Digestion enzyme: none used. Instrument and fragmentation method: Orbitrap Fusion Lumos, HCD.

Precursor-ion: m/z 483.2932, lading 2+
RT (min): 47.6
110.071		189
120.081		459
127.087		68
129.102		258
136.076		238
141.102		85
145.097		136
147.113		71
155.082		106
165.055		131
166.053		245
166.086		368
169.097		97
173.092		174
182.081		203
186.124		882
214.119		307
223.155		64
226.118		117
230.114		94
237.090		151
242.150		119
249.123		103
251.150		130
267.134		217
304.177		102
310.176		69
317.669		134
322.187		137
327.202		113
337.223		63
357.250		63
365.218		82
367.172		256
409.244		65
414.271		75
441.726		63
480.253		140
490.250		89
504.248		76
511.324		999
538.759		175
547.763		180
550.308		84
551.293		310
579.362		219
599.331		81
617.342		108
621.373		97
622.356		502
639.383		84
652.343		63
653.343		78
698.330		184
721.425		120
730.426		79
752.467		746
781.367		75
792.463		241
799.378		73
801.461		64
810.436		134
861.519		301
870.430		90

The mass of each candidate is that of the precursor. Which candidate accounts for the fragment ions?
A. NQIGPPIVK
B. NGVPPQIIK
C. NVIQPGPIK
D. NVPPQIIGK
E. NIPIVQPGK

Selected: C, NVIQPGPIK.

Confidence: 0.99
Fragment ions:
* 129.102 = y_1-H2O
* 147.113 = y_1
* 186.124 = a_2
* 214.119 = b_2
* 310.176 = b_3-NH3
* 327.202 = b_3
* 357.250 = y_3
* 365.218 = internal PGPI
* 414.271 = y_4
* 511.324 = y_5
* 622.356 = y_6-NH3
* 639.383 = y_6
* 752.467 = y_7
* 801.461 = b_8-H2O